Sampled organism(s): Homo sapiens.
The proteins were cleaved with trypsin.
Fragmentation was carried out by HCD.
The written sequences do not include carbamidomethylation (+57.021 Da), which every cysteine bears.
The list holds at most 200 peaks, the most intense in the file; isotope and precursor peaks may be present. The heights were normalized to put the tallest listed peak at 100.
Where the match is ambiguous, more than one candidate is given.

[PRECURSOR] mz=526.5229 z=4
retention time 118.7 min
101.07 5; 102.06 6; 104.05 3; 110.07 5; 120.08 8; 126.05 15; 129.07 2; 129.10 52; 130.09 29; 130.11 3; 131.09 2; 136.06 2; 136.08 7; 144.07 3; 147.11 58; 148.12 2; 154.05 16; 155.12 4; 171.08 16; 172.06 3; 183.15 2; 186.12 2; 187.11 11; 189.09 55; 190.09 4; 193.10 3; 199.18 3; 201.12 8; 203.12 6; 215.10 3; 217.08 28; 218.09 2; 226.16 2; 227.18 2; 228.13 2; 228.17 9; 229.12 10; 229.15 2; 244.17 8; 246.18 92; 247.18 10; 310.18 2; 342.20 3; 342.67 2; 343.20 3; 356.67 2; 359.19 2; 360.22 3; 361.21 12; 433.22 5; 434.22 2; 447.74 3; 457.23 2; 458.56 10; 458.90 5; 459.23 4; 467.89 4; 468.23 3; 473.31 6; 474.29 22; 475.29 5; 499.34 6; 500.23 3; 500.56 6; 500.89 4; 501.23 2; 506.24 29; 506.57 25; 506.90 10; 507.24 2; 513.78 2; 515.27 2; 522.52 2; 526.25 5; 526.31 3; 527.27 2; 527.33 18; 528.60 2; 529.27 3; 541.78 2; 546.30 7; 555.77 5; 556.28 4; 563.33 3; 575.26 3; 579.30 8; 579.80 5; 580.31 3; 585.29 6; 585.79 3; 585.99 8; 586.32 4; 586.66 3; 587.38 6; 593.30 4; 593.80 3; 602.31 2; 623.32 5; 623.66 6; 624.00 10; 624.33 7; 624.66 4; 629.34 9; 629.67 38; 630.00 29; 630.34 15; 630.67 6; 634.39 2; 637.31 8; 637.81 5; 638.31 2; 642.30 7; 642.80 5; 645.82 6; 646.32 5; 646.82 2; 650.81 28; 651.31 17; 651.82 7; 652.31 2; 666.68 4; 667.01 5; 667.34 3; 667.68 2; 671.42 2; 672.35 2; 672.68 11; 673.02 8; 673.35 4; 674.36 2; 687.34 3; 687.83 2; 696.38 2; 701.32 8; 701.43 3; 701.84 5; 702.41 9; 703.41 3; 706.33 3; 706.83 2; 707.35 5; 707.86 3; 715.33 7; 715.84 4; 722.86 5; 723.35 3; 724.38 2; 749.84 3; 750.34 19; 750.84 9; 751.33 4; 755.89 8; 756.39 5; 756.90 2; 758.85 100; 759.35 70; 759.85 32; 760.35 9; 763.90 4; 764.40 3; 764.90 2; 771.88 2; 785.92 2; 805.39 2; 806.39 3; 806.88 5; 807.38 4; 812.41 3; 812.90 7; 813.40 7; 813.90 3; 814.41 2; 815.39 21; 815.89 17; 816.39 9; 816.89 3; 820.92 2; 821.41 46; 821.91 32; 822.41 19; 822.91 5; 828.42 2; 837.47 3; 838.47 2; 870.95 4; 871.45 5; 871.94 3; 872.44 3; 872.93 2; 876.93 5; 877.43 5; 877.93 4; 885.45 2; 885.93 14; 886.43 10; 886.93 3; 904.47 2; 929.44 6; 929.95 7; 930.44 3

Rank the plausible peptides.
SEMARHLREYQDLLN[Deamidated]VK
Probability correct: 99%
Close rivals: none

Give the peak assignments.
101.07 = immonium Q | 102.06 = immonium E | 104.05 = immonium M | 110.07 = immonium H | 129.10 = y1-18 | 130.09 = y1-17 | 130.11 = y1-18 M+1 | 131.09 = y1-17 M+1 | 136.08 = immonium Y | 147.11 = y1 | 148.12 = y1 M+1 | 187.11 = int(N[Deamidated]V-28) | 189.09 = a2 | 190.09 = a2 M+1 | 199.18 = int(LL-28) | 201.12 = int(DL-28) | 215.10 = int(N[Deamidated]V) | 217.08 = b2 | 218.09 = b2 M+1 | 227.18 = int(LL) | 228.17 = y2-18 | 229.12 = int(DL) | 229.15 = y2-17 | 246.18 = y2 | 247.18 = y2 M+1 | 342.20 = int(DLL) | 356.67 = b6^2 | 359.19 = int(MAR) | 361.21 = y3 | 457.23 = int(DLLN[Deamidated]) | 467.89 = b11^3 | 474.29 = y4 | 475.29 = y4 M+1 | 506.24 = b12^3 | 506.57 = b12^3 M+1 | 506.90 = b12^3 M+2 | 507.24 = b12^3 M+3 | 555.77 = b9^2 | 556.28 = b9^2 M+1 | 575.26 = b5 | 585.99 = y14^3 | 587.38 = y5 | 629.67 = y15^3 | 630.00 = y15^3 M+1 | 630.34 = y15^3 M+2 | 630.67 = y15^3 M+3 | 637.31 = b10^2 | 637.81 = b10^2 M+1 | 638.31 = b10^2 M+2 | 672.68 = y16^3 | 673.02 = y16^3 M+1 | 673.35 = y16^3 M+2 | 696.38 = y11^2 | 749.84 = b12-18^2 | 750.34 = b12-17^2 | 750.84 = b12-17^2 M+1 | 751.33 = b12-17^2 M+2 | 758.85 = b12^2 | 759.35 = b12^2 M+1 | 759.85 = b12^2 M+2 | 760.35 = b12^2 M+3 | 806.39 = b13-18^2 | 806.88 = b13-17^2 | 807.38 = b13-17^2 M+1 | 815.39 = b13^2 | 815.89 = b13^2 M+1 | 816.39 = b13^2 M+2 | 816.89 = b13^2 M+3 | 871.94 = b14^2 | 872.44 = b14^2 M+1 | 872.93 = b14^2 M+2 | 929.44 = b15^2 | 929.95 = b15^2 M+1 | 930.44 = b15^2 M+2